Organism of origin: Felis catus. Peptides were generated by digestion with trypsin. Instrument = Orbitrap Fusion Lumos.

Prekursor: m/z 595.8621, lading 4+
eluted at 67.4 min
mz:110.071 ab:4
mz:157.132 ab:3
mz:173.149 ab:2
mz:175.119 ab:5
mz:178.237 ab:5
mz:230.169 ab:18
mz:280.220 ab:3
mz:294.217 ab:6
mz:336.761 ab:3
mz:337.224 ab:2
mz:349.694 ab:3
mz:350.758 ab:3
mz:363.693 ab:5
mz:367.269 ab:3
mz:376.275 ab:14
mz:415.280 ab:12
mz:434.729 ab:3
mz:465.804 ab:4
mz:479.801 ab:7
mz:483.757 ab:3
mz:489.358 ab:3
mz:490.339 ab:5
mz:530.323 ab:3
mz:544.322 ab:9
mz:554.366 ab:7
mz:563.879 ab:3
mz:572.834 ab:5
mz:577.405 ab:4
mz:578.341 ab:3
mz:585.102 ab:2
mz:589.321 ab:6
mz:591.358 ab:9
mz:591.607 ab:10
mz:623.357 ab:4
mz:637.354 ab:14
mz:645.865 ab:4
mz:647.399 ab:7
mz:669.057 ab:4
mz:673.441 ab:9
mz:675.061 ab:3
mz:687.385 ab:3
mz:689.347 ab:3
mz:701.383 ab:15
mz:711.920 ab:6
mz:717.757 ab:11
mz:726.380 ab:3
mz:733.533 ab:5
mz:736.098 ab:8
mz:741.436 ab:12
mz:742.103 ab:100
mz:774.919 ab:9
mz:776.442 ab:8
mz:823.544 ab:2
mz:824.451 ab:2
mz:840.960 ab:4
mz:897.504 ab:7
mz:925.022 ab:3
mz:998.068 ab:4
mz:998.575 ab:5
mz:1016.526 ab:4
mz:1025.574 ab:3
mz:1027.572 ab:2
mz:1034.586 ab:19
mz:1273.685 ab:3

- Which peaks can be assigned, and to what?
  376.275 is y1 +K(tmt); 733.533 is y2 +K(tmt); 367.269 is y2^2+; 490.339 is y4^2+ +FV; 554.366 is y5^2+ +Q; 647.399 is y7^2+ +GE; 711.920 is y8^2+ +E; 776.442 is y9^2+ +E; 840.960 is y10^2+ +E; 897.504 is y11^2+ +L; 294.217 is b1^2+ +(tmt)-K(tmt); 350.758 is b2^2+ +L; 415.280 is b3^2+ +E; 479.801 is b4^2+ +E; 544.322 is b5^2+ +E; 572.834 is b6^2+ +G; 637.354 is b7^2+ +E; 701.383 is b8^2+ +Q; 774.919 is b9^2+ +F; 824.451 is b10^2+ +V; 669.057 is b11^3+ +K(tmt); 591.358 is precursor-18^4+; 591.607 is precursor-17^4+; 230.169 is whole tag

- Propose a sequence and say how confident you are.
  (tmt)-K(tmt)LEEEGEQFVK(tmt)K(tmt)
ID confidence: 99%
Not ruled out: none

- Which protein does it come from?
  Sterol carrier protein 2 (SCP2, A0ABI7ZBT2), residues 458 to 469.

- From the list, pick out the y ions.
  y1, y2, y4, y5, y7, y8, y9, y10 and y11.

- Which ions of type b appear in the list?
  b1, b2, b3, b4, b5, b6, b7, b8, b9, b10 and b11.